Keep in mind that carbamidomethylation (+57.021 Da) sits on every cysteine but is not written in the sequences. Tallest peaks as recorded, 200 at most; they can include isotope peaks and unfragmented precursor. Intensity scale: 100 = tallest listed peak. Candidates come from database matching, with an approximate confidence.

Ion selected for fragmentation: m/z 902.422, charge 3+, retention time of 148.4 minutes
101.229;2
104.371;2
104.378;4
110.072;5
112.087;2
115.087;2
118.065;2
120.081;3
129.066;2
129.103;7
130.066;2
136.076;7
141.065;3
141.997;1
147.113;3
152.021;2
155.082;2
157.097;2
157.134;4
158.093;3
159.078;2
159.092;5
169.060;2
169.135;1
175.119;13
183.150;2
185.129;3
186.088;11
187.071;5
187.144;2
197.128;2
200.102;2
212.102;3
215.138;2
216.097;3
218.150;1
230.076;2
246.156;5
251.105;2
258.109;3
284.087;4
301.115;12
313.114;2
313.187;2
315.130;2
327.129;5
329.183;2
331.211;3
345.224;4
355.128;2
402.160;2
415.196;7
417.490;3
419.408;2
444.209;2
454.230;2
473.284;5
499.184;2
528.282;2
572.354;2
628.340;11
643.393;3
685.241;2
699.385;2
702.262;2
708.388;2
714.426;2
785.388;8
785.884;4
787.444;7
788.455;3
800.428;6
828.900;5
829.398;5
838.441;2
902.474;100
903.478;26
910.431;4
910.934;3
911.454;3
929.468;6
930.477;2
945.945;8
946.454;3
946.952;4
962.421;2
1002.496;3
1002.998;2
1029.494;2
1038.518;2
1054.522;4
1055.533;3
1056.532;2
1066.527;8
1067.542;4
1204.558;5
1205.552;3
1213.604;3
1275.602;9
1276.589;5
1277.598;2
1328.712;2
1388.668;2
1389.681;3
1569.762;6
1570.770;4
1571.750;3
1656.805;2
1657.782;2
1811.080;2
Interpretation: ANDADSGAIAYSPSTAFHETAPGEAVR [0.99]
Theoretical neutral mass: 2704.2365 Da | Bond coverage: 15 of 26 | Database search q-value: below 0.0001 | Taxon: Bordetella bronchiseptica | Measured neutral mass: 2704.244 Da | Stretches of unproven order: A1-N2, A4-A8, P13-A16, P22-E24, A25-V26
Annotated peaks: 110.072: imm H | 112.087: imm R-NH3 | 120.081: imm F | 129.066: int(GA) | 136.076: imm Y | 155.082: int(PG) | 157.134: int(AI-CO) | 158.093: a2 | 159.078: int(DA-CO) | 169.060: b2-NH3 | 175.119: y1 | 185.129: int(AI) | 186.088: b2 | 187.071: int(DA) | 216.097: int(SGA) | 230.076: int(ND) | 251.105: int(YS) | 258.109: int(GEA) | 284.087: b3-NH3 | 301.115: b3 | 313.187: int(GAIA) | 329.183: int(SGAI) | 345.224: y3 | 355.128: b4-NH3 | 454.230: int(PGEAV) | 628.340: y6 | 685.241: b8-NH3 | 699.385: y7 | 702.262: b8 | 785.388: y15²⁺ | 785.884: y15²⁺ iso1 | 800.428: y8 | 828.900: y16²⁺ | 829.398: y16²⁺ iso1 | 910.431: y17²⁺ | 910.934: y17²⁺ iso1 | 911.454: y9-H2O | 929.468: y9 | 930.477: y9 iso1 | 945.945: y18²⁺ | 946.454: y18²⁺ iso1 | 946.952: y18²⁺ iso2 | 1002.496: y19²⁺ | 1002.998: y19²⁺ iso1 | 1029.494: y20-NH3²⁺ | 1066.527: y10 | 1213.604: y11 | 1569.762: y15 | 1570.770: y15 iso1 | 1656.805: y16

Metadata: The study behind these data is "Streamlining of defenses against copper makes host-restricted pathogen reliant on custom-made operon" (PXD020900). Species sampled: Bordetella bronchiseptica. Conditions of this sample: material: cells; medium: Stainer-Scholte medium. enzyme=trypsin. Spectra from Q Exactive.